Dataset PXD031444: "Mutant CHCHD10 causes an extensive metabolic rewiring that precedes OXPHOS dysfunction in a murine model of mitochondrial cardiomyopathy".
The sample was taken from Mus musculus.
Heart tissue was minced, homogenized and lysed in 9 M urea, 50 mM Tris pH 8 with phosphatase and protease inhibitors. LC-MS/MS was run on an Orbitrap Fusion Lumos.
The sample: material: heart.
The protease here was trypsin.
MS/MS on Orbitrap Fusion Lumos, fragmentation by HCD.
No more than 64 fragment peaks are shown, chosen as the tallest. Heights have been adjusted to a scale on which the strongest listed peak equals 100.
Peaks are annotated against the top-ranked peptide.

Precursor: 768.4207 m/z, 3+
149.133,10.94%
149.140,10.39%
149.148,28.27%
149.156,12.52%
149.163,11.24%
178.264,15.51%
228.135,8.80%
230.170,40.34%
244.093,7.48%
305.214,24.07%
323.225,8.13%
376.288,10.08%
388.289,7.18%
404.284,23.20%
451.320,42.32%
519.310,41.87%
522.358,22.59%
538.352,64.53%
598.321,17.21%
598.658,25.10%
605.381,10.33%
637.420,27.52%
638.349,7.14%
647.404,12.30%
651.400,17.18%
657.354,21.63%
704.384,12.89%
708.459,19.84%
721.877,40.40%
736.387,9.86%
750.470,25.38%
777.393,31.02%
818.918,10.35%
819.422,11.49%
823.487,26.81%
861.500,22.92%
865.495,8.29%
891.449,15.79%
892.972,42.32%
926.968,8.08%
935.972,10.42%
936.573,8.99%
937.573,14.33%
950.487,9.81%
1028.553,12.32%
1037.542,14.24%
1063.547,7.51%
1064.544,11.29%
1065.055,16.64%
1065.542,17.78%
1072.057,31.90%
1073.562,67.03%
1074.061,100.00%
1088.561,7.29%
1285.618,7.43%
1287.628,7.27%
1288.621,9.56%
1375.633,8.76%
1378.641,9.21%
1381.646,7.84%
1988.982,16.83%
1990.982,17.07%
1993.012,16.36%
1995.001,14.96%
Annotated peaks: 451.320 y1, 721.877 y9^2+, 777.393 b10^2+, 750.470 y4, 305.214 tag ion, 861.500 b5, 522.358 y2, 657.354 y8^2+, 651.400 y3, 891.449 b12^2+, 1028.553 y6, 647.404 b3, 865.495 y5, 926.968 b13^2+, 638.349 b8^2+
Peptide call: VDK[TMTpro]VDEERYDVEAK[TMTpro] (almost certain)
Mods: a TMTpro tag on K3 and a TMTpro tag on K14 | Elemental formula: C88[13C]14H165N21[15N]4O34 | Share of listed intensity explained: 25% | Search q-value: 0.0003 | Protein match: Troponin I, cardiac muscle (Tnni3, P48787) | Location: 105-118 | Measured neutral mass: 2302.240 Da